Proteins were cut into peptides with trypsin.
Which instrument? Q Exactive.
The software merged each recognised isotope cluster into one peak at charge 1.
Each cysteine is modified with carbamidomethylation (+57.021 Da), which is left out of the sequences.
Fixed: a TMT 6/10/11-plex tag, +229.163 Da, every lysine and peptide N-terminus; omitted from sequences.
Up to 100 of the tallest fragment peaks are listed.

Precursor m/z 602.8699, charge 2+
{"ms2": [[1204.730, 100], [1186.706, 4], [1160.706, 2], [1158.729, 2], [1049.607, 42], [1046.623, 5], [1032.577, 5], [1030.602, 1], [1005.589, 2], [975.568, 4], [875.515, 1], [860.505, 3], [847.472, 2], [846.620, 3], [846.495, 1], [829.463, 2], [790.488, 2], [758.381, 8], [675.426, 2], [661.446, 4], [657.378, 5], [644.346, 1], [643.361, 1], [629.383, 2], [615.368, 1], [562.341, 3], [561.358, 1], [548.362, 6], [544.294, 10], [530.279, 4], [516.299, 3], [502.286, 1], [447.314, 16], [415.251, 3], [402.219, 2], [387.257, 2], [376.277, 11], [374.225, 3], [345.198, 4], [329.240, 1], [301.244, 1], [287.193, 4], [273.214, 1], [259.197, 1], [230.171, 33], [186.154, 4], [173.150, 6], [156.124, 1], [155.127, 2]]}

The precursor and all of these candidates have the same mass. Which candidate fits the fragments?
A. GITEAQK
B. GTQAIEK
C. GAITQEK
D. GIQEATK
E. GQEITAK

(E)

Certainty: confident, 99%
Fragment annotation: y1 376.277, y2 447.314, y3 548.362, y4 661.446, y5 790.488, b1 287.193, b2 415.251, b3 544.294, b4 657.378, b6 829.463, a1 259.197, a2 387.257, a3 516.299, a4 629.383, p 1204.730, cleaved tag 230.171